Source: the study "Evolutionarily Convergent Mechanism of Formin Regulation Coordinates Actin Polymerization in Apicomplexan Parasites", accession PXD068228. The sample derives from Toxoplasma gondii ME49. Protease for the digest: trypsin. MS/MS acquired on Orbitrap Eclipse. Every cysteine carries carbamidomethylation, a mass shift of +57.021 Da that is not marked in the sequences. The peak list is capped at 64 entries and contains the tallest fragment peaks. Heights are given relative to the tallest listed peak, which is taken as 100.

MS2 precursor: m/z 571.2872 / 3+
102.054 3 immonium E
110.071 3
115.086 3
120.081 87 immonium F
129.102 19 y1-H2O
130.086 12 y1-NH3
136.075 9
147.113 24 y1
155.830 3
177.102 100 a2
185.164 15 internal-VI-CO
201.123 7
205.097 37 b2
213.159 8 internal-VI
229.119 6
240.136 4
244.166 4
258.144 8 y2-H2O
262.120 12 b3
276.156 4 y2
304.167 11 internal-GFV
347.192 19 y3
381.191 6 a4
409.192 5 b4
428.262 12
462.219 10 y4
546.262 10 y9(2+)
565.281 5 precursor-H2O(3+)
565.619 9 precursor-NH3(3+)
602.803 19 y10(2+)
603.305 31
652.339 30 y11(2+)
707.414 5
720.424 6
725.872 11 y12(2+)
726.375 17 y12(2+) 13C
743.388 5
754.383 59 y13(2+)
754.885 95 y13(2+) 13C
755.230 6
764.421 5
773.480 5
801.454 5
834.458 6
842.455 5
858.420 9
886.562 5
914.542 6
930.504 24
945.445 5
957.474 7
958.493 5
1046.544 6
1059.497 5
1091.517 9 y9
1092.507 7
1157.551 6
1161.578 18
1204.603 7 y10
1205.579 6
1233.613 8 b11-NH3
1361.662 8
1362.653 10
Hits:
#1 GFGFVIFRNPDDAEK (0.99)
Theoretical neutral mass: 1710.8366 Da
Mass error: +1.9 ppm
Share of listed intensity explained: 72%
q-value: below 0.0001
Protein: RNA recognition motif-containing protein (TGME49_264610, S8EZL6)
Residues: 258-272
Observed mass: 1710.840 Da
Order not shown by the fragments: G1-F2, F7-D11